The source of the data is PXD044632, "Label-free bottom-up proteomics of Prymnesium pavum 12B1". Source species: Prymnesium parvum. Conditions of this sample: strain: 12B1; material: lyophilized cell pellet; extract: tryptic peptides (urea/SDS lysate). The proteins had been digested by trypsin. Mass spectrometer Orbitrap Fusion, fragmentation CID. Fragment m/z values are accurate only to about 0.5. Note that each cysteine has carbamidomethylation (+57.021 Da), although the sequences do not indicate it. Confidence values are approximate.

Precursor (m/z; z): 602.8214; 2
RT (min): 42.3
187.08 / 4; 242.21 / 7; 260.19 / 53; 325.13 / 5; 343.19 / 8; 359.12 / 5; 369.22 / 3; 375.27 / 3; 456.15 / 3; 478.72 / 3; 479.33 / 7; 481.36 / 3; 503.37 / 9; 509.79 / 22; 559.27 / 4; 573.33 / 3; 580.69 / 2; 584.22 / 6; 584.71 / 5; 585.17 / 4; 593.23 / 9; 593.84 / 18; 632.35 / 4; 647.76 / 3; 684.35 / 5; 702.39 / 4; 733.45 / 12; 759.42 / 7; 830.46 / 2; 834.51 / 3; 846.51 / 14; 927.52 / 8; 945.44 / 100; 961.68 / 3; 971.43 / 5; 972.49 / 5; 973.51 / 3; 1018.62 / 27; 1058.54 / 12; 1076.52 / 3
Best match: SVGDLTEKDLK
Certainty: 0.99
Molecular formula: C51H89N13O20 | Precursor mass error: -5.3 ppm | Cleavages seen: 10 of 10 | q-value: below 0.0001 | Species: Prymnesium parvum | Observed mass: 1203.628 Da | Order taken from the database: none
Identified fragments:
- b9, 945.44
- y2, 260.19
- y9, 1018.62
- y9^2, 509.79
- precursor-H2O^2, 593.84
- y7, 846.51
- b10, 1058.54
- y6, 733.45
- y4, 503.37
- b9-H2O, 927.52
- y2-H2O, 242.21
- b7-H2O, 684.35
- b4, 359.12
- y5, 632.35
- y10^2, 559.27
- b2, 187.08
- b7, 702.39
- b6, 573.33
- y3, 375.27
- y8^2, 481.36
- b8, 830.46